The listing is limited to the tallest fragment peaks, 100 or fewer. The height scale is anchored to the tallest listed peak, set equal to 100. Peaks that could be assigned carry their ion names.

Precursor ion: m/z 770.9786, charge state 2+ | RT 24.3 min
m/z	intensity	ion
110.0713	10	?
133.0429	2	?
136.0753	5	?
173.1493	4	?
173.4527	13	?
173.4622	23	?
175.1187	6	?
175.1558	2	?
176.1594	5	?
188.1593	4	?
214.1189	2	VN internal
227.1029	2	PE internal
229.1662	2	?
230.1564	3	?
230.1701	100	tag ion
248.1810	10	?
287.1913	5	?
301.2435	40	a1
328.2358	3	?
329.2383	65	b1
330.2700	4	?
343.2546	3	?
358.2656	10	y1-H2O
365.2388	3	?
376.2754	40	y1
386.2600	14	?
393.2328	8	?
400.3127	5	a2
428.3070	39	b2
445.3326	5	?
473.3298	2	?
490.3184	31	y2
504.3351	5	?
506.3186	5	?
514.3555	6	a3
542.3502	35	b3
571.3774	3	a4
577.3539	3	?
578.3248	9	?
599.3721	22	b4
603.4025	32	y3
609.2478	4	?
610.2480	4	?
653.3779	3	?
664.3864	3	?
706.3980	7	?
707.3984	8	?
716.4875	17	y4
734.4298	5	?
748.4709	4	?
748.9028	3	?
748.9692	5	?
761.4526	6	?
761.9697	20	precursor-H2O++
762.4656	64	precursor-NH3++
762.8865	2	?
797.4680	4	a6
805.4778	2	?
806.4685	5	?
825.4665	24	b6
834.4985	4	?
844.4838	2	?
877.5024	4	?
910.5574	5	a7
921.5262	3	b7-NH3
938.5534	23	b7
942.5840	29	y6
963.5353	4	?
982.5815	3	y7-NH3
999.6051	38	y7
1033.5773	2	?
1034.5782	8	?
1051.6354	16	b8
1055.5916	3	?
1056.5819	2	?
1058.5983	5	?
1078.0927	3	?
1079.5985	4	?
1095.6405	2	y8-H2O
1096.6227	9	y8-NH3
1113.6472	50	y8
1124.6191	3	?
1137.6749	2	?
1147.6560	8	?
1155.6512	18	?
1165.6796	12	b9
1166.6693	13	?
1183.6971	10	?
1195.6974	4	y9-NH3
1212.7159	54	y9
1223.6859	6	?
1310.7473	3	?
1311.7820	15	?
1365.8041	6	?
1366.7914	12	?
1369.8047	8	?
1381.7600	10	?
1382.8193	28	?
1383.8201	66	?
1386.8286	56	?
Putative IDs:
- (tmt)-VVNGPEILNK(tmt) (confidence 99%)
Calculated monoisotopic mass: 1539.9390 Da | Precursor mass error: +2.4 ppm | Explained intensity: 61% | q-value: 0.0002 | From protein: Vesicle-fusing ATPase (NSF, P46459) | Protein's organism: Homo sapiens | Measured neutral mass: 1539.943 Da | Order taken from the database: P5-E6

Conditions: Species: Homo sapiens. Recorded for this sample: material: sperm from semen; clinical group: normal. Digestion of the proteins employed trypsin. Spectra were recorded on Orbitrap Fusion using HCD fragmentation.